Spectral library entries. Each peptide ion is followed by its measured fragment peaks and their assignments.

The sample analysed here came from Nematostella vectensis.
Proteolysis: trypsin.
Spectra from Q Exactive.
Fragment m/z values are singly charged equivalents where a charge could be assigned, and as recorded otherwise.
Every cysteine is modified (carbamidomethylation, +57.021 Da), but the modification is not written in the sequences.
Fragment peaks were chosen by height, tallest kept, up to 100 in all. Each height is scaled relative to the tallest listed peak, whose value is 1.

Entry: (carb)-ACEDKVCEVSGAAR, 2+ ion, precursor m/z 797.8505
115.0501;0.01 = b1
126.0548;0.01
129.1024;0.20
132.0771;0.01
133.0432;0.10 = Imm-C(cam)
141.0650;0.01
158.0924;0.01 = y1-NH3
175.1188;0.13 = y1
184.0718;0.02
195.1127;0.01
199.0715;0.04
204.0796;0.02
215.0475;0.02
226.1186;0.06
229.1288;0.01 = y2-NH3
232.0750;0.08
244.1292;0.09 = int. DK
244.1656;0.01
246.1555;0.04 = y2
247.0847;0.01 = a2
258.0527;0.01
262.0853;0.01 = int. CE-CO
270.1070;0.03
275.0804;0.10 = b2
290.0806;0.07 = int. CE
296.0873;0.04
313.1132;0.05
317.1917;0.01 = y3
337.1491;0.03
343.1978;0.01 = int. DKV
355.1596;0.04 = int. EDK-H2O
361.1169;0.05
373.1704;0.03 = int. EDK
374.2143;0.09 = y4
378.2111;0.01
387.0958;0.03 = int. CED-H2O
389.1490;0.02 = int. VCE
404.1216;0.03 = b3
405.1066;0.12 = int. CED
454.2279;0.01
459.2278;0.02
461.2461;0.24 = y5
474.7576;0.02
475.2596;0.03
476.1415;0.08
502.1253;0.02
515.1910;0.02
519.1483;0.01 = b4
533.2007;0.04 = int. CEDK
560.3151;0.14 = y6
596.2943;0.05 = y11++
604.2371;0.02
630.2169;0.01 = b5-NH3
632.2701;0.03
651.8076;0.05 = y12-H2O++
652.3004;0.01 = y12-NH3++
685.2950;0.05
689.3575;0.17 = y7
703.3069;0.10
711.2716;0.03
729.2858;0.09 = b6-NH3
731.8220;0.02 = y13-H2O++
732.3154;0.02 = y13-NH3++
746.3067;0.08 = b6
754.4094;0.07
831.3713;0.01 = y8-H2O
832.3598;0.02 = y8-NH3
849.3863;0.95 = y8
851.4605;0.02
851.4689;0.04
852.4548;0.03
948.4562;0.61 = y9
950.4902;0.01
1076.5533;0.38 = y10
1191.5785;0.17 = y11
1294.6725;0.02
1320.6154;0.08
1320.6268;0.07 = y12
1413.7552;0.02
1441.7402;0.01
1480.6493;0.28 = y13
1533.6702;0.07
1551.6866;1.00
1559.6425;0.06
1577.6642;0.94
1594.6840;0.98 = precursor
Probability: 90%

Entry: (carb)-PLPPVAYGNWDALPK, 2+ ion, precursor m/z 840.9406
120.0810;0.19
127.0869;0.02
129.1023;0.09 = y1-H2O
130.0653;0.02
130.0863;0.03 = y1-NH3
136.0760;0.03 = Imm-Y
141.0658;0.18 = b1
147.1127;0.06 = y1
155.0817;0.09
159.0915;0.03 = Imm-W
169.1339;0.02 = int. PV-CO
172.0718;0.02 = int. GN
175.1194;0.02
183.1499;0.02
197.1286;0.02 = int. PV
199.1075;0.02
200.1395;0.03
219.1495;0.01
226.1552;0.10 = a2
227.1030;0.02
228.1339;0.04
239.1134;0.06
244.1654;0.31 = y2
248.1613;0.03
254.1499;0.11 = b2
274.1551;0.03
294.1813;0.07 = int. PPV
298.1399;0.02
302.1498;0.10
319.1978;0.02
338.1802;0.03
356.1946;0.02
357.2494;0.02 = y3
365.2189;0.08 = int. PPVA
373.2245;0.03
401.2185;0.03
428.2874;0.03 = y4
432.2815;0.02
453.2108;0.05
528.2834;0.02 = int. PPVAY
538.2985;0.02
546.3248;0.03
566.2934;0.09
614.3903;0.01
657.3613;0.01
671.4157;0.03
675.3887;0.02
679.3809;0.07
699.3502;0.02
787.4673;0.03
800.4388;0.02
808.4199;0.02
809.4241;0.02
845.4507;0.01
874.4998;0.03
875.5061;0.05
900.4531;0.04 = y8
923.4424;0.03
924.4515;0.05
945.5354;0.05
946.5363;0.10
1000.4518;0.09
1044.5983;0.04
1063.5283;0.06 = y9
1070.5193;0.02
1071.4967;0.07
1114.6243;0.02
1127.5518;0.01
1134.5546;0.06 = y10
1153.5605;0.05
1156.5739;0.03
1171.5486;0.01
1172.5695;0.05
1184.5734;0.12
1233.6240;0.02 = y11
1249.6946;0.02
1330.6774;0.15 = y12
1346.7482;0.08
1427.7306;1.00 = y13
Probability: 85%

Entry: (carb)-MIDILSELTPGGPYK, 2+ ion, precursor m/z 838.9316
115.6435;0.09
120.0808;0.64
146.6309;0.11
147.1129;0.13 = y1
173.1283;0.47 = int. LS-CO
175.0536;0.59 = b1
195.7184;0.13
201.1235;0.20 = int. LS
211.1456;0.11
211.8737;0.10
243.1290;0.11
270.5477;0.10
399.2570;0.12
403.1654;0.83 = b3
456.7070;0.10
516.2493;0.69 = b4
551.7465;0.12
618.3239;1.00 = y6
719.3641;0.23
761.5394;0.13
1048.5370;0.19 = y10
1072.9204;0.14
1161.6138;0.22 = y11
1711.6497;0.14
Probability: 90%

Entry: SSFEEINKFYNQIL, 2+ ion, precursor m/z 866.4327
120.0810;1.00 = Imm-F
129.1022;0.21
130.0866;0.06
132.0768;0.09
132.1017;0.06 = y1
133.0429;0.04
136.0757;0.41 = Imm-Y
147.0766;0.07 = a2
147.1126;0.04
159.0918;0.06
171.1128;0.05
173.1285;0.04
175.0712;0.04 = b2
175.1196;0.06
197.1280;0.05
200.1395;0.06
201.1231;0.08
205.0974;0.04
207.1127;0.04
212.1026;0.05
215.1391;0.05
216.0980;0.04
217.0809;0.05
226.0827;0.08
226.1184;0.09
228.1344;0.06
229.1183;0.05
235.1072;0.07
242.1499;0.06
243.1099;0.25
243.1345;0.06
243.1464;0.04
245.1863;0.10 = y2
246.1269;0.04
249.1230;0.07
259.0897;0.07
263.1034;0.08
277.1154;0.30
294.1553;0.12
304.1292;0.24 = b3-H2O
320.1239;0.12
322.1389;0.05 = b3
325.1879;0.04
355.2317;0.08 = y3-H2O
356.1880;0.06
364.1485;0.07 = int. SFE
389.1461;0.05
390.2070;0.05
406.1637;0.16 = int. FEE
407.2404;0.04
408.2441;0.04
423.1856;0.05 = a4
433.1713;0.04 = b4-H2O
443.2371;0.29
451.1838;0.10 = b4
519.2534;0.05 = int. YNQI
534.2552;0.04
536.2990;0.09
553.2711;0.04
562.2100;0.10 = b5-H2O
580.2234;0.16 = b5
606.2988;0.17
635.3719;0.13
657.3028;0.05
664.3099;0.04
666.3414;0.04
681.3360;0.05
693.3094;0.08 = b6
735.3423;0.09 = b12-H2O++
761.3524;0.05
778.3558;0.10
795.3798;0.16
804.3793;0.04
859.4245;0.04
891.4354;0.07
908.4590;0.16
921.4207;0.18
930.4645;0.04
935.4440;0.08 = b8
1036.4415;0.10
1037.4895;0.16
1039.5416;0.06
1064.5001;0.04 = b9-H2O
1082.5190;0.25 = b9
1149.5253;0.09
1150.5465;0.04
1157.5377;0.06
1166.5436;0.06
1245.5765;0.23 = b10
1264.5648;0.05
1265.5771;0.07
1359.6261;0.21 = b11
1425.7391;0.11
1470.6578;0.19 = b12-NH3
1487.6604;0.06
1487.6772;0.28 = b12
1522.7888;0.17
1538.8647;0.14
2393.1450;0.04
2410.1130;0.12
Probability: 99%